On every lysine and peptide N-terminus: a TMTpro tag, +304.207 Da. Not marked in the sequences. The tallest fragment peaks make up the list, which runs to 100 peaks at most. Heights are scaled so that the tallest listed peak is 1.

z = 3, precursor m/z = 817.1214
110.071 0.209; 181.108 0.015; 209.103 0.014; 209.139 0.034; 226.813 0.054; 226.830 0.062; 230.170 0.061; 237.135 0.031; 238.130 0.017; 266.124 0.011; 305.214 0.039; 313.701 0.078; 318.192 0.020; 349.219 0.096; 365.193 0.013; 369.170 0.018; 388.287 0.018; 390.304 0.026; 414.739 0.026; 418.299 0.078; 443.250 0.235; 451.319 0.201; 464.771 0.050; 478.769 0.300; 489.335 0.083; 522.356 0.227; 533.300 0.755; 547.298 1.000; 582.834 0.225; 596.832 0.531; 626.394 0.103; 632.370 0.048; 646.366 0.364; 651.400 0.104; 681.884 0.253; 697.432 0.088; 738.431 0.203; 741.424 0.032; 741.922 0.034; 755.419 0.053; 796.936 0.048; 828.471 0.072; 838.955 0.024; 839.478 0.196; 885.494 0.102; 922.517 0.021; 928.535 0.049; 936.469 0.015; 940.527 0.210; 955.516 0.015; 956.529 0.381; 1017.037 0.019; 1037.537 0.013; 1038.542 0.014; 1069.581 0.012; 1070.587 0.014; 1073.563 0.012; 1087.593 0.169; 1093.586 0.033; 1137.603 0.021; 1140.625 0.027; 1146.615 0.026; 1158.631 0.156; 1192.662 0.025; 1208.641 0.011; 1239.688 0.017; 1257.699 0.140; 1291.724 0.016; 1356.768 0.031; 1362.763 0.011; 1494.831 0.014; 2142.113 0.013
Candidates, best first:
#1 LAHAMGAHVVAFTTSEAK (almost certain, 99%)
Molecular formula: C97[13C]14H179N25[15N]4O30S | Precursor error: -0.8 ppm | Matched intensity: 79% | Backbone bonds with an ion: 17 of 17 | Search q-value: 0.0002
Annotated peaks:
  110.071 imm H
  181.108 int AH-CO
  209.103 int AH
  209.139 int HV-CO
  237.135 int HV
  266.124 int GAH
  305.214 tag ion
  313.701 b3(2+)
  349.219 b4(2+)
  365.193 int GAHV
  390.304 a1
  414.739 b5(2+)
  418.299 b1
  443.250 b6(2+)
  451.319 y1
  478.769 b7(2+)
  489.335 b2
  522.356 y2
  547.298 b8(2+)
  596.832 b9(2+)
  626.394 b3
  646.366 b10(2+)
  651.400 y3
  681.884 b11(2+)
  697.432 b4
  738.431 y4
  755.419 b12(2+)
  796.936 b13-H2O(2+)
  828.471 b5
  839.478 y5
  885.494 b6
  922.517 y6-H2O
  928.535 a7
  940.527 y6
  956.529 b7
  1069.581 y7-H2O
  1070.587 y7-H2O+i
  1087.593 y7
  1093.586 b8
  1140.625 y8-H2O
  1158.631 y8
  1192.662 b9
  1239.688 y9-H2O
  1257.699 y9
  1291.724 b10
  1356.768 y10
  1362.763 b11

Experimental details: Proteolysis was carried out with trypsin. Run on Orbitrap Fusion Lumos.